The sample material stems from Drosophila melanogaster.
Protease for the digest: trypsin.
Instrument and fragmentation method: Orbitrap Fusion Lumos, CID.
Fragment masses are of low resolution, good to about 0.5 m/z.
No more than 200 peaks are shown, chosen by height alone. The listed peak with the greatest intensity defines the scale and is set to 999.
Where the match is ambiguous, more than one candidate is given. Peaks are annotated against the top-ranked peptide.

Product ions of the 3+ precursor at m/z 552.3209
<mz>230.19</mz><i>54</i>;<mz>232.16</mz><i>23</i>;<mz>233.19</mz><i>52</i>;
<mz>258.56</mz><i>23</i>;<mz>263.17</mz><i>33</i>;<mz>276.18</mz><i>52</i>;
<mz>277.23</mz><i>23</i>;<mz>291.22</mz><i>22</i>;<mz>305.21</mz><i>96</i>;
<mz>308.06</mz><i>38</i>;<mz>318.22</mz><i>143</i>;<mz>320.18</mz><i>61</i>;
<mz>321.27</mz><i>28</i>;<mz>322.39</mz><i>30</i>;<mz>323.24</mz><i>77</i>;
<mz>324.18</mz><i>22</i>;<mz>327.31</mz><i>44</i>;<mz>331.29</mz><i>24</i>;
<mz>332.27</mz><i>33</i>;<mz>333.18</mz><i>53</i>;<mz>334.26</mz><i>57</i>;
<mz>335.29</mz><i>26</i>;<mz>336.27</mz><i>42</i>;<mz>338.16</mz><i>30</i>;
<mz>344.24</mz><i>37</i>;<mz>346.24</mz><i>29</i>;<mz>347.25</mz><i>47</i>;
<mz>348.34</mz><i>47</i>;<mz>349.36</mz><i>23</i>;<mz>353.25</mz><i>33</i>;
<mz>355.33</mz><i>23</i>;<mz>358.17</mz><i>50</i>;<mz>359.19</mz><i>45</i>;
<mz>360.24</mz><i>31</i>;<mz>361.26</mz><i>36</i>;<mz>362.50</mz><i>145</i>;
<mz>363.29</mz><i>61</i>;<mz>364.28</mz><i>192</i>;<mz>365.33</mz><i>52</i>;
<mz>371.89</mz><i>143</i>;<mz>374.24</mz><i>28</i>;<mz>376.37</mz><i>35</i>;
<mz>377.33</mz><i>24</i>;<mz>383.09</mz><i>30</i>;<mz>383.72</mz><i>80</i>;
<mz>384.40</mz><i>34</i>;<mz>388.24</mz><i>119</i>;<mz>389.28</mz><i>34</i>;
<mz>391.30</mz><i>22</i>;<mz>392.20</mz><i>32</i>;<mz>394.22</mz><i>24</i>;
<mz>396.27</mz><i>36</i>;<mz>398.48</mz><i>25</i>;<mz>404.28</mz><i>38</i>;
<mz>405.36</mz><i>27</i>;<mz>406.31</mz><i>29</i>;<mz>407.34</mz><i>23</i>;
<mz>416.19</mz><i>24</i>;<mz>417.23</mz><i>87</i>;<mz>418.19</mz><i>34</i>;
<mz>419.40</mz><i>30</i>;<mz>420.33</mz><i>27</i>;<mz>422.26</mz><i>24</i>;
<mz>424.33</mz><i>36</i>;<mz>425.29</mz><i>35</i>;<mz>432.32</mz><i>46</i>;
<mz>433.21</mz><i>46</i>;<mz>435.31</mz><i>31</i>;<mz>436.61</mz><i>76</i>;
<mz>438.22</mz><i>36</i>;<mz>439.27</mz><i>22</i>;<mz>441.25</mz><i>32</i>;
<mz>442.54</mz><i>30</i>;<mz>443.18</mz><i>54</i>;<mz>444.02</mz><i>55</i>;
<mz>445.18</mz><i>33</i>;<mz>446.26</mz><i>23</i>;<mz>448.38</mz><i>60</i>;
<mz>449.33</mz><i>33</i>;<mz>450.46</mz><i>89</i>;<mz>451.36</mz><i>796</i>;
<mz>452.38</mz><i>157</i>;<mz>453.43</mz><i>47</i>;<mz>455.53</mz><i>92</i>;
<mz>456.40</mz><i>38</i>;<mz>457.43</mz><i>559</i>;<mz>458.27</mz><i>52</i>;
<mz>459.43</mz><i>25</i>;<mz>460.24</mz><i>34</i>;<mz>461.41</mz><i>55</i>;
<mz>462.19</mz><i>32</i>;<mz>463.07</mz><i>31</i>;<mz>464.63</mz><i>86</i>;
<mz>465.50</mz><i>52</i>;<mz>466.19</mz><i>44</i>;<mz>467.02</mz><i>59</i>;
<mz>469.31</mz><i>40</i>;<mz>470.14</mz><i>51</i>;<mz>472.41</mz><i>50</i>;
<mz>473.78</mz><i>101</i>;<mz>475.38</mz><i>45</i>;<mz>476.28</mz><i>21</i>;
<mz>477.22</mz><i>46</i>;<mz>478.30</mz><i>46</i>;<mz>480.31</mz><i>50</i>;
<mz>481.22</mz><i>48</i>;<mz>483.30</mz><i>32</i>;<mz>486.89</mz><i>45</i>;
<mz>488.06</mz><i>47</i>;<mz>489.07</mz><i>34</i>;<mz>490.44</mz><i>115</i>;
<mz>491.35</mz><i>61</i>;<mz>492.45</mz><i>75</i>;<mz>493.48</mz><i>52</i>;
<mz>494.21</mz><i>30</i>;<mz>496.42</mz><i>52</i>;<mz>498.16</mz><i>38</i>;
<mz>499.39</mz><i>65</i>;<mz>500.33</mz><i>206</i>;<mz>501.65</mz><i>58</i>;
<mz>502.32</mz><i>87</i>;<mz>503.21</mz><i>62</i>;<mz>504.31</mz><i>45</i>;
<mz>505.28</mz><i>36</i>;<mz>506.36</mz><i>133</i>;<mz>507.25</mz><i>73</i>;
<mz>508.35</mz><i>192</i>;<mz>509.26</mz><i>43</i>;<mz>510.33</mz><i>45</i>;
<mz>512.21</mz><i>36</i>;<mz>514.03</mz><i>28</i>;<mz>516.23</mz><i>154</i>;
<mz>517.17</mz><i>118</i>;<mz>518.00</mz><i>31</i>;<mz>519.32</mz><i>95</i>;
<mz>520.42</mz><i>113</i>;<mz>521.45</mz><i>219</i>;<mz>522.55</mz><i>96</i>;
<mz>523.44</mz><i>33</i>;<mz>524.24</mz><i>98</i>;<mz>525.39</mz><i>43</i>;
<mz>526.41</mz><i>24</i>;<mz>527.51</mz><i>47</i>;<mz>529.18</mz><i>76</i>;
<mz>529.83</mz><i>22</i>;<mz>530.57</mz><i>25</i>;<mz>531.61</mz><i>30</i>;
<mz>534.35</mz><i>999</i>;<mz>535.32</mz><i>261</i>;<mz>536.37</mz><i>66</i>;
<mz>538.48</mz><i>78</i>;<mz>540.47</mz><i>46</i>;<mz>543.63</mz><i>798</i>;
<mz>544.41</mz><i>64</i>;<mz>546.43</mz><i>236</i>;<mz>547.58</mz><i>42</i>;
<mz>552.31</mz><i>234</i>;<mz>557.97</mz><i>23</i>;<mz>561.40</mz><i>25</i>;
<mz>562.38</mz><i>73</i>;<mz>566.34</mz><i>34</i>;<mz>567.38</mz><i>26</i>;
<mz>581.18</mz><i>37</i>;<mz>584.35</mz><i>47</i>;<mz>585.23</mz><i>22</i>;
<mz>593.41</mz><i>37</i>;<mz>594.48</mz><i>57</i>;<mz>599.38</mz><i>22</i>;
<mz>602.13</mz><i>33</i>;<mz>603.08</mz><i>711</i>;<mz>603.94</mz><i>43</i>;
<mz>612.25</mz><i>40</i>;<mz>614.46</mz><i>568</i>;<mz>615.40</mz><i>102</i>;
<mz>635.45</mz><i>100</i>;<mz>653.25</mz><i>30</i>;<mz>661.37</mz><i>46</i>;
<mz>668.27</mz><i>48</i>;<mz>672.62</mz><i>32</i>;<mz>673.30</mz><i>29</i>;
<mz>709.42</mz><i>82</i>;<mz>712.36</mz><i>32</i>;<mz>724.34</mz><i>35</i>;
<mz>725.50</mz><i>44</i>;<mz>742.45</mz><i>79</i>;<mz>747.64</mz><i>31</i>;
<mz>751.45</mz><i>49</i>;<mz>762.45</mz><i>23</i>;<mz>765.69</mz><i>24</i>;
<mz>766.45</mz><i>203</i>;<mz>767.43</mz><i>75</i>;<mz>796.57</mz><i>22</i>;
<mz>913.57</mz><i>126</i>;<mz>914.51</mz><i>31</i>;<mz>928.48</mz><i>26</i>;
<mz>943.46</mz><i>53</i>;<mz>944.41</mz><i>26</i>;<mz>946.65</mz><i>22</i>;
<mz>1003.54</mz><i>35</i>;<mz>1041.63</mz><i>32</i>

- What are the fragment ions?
  451.36: y(1) +K[TMTpro], 614.46: y(2) +Y, 742.45: y(3) +Q, 371.89: y(3) 2+, 473.78: y(5) 2+ +GF, 461.41: b(2) +[TMTpro]-GV, 562.38: b(3) +T, 709.42: b(4) +F, 766.45: b(5) +G, 383.72: b(5) 2+, 913.57: b(6) +F, 457.43: b(6) 2+, 1041.63: b(7) +Q, 521.45: b(7) 2+, 603.08: b(8) 2+ +Y, 534.35: a(3), 546.43: parent-H2O 3+, 452.38: y(1) 13C, 615.40: y(2) 13C, 767.43: b(5) 13C, 914.51: b(6) 13C

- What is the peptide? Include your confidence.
  [TMTpro]-GVTFGFQYK[TMTpro] (0.99)

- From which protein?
  Large ribosomal subunit protein uL6 (RpL9, P50882), residues 81 to 89.

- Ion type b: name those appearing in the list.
  b2, b3, b4, b5, b6, b7 and b8.

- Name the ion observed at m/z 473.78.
  The peak at m/z 473.78 is y(5) 2+: the last 5 residues (GFQYK), charge 2+.

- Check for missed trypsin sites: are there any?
  It has none.